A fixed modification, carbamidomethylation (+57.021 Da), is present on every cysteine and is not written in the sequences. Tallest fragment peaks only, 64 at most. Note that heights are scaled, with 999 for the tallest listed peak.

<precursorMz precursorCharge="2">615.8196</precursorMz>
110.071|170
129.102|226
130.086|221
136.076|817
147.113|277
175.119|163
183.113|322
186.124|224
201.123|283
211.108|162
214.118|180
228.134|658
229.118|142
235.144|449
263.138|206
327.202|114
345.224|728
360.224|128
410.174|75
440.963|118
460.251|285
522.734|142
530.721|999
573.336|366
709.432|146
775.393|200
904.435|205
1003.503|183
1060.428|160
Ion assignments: y1 +R (175.119); y3 +GL (345.224); y4 +N[+0.9840] (460.251); y5 +I (573.336); y7 +SD (775.393); y8 +E (904.435); y9 +V (1003.503); b2 +IN (228.134); b3 +V (327.202); b2-NH3 (211.108)
Candidate: INVESDIN[+0.9840]GLR [99%]
Precursor error: -0.4 ppm; Share of listed intensity explained: 37%; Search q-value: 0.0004; Taxon: Rattus norvegicus; Observed mass: 1229.625 Da; Order not fixed by the main ion series: I1-N2, S5-D6, G9-L10

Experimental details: Source organism: Rattus norvegicus. Recorded for this sample: method: nanoLC-MS/MS, data-dependent acquisition, label-free. The proteins underwent trypsin digestion.